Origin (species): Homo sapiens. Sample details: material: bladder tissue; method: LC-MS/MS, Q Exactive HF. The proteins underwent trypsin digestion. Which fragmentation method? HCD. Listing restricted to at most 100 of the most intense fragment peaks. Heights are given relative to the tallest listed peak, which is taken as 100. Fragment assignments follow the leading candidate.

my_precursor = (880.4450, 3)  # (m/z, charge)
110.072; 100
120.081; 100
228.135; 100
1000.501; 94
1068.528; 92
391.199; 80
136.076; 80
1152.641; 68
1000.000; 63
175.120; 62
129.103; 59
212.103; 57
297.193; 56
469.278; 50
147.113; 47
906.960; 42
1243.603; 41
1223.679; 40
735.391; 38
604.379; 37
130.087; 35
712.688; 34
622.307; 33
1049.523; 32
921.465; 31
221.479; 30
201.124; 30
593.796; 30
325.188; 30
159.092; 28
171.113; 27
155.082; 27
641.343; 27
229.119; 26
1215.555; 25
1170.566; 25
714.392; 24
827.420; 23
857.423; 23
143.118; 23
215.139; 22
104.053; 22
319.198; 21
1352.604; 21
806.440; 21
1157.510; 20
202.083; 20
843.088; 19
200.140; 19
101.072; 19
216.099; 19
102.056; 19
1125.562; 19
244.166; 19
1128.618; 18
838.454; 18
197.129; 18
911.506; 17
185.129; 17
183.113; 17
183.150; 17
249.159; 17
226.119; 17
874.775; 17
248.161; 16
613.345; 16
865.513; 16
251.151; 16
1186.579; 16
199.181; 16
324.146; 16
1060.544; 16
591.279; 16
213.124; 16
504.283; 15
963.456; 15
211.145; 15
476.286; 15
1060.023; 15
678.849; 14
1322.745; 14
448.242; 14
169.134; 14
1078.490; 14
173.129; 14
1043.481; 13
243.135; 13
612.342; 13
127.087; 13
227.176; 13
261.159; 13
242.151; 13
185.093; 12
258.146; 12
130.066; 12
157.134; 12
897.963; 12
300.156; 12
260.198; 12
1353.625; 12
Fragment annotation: 110.072 = imm. H; 228.135 = b2; 1000.501 = y17^2 isotope; 1068.528 = y18^2; 391.199 = b3; 136.076 = imm. Y; 1000.000 = y17^2; 175.120 = y1; 906.960 = y16^2; 1243.603 = y11; 735.391 = y13^2; 604.379 = y5; 622.307 = y11^2; 1049.523 = y9; 921.465 = y8; 201.124 = int(VE-28); 593.796 = y10^2; 159.092 = imm. W; 171.113 = int(IG); 641.343 = b5; 229.119 = int(VE); 1170.566 = b9; 827.420 = b6; 857.423 = y15^2; 143.118 = int(IG-28); 215.139 = int(TL); 806.440 = y7; 200.140 = a2; 101.072 = imm. Q; 102.056 = imm. E; 197.129 = int(TL-18); 874.775 = precursor-17^3; 613.345 = a5; 251.151 = int(IH); 1186.579 = y10; 199.181 = int(LI-28); 324.146 = int(HW); 504.283 = b4; 476.286 = y4; 1060.023 = y18-17^2; 678.849 = y12^2; 227.176 = int(LI); 897.963 = y16-18^2
Plausible peptides:
1. LNYIHWVEDLIGHQDSDKSTLR (very strong, 99%)
Formula: C117H179N33O37
Error: -0.3 ppm
Residues whose order the peaks leave open: L1-N2, E8-D9, S16-D17, S19-L21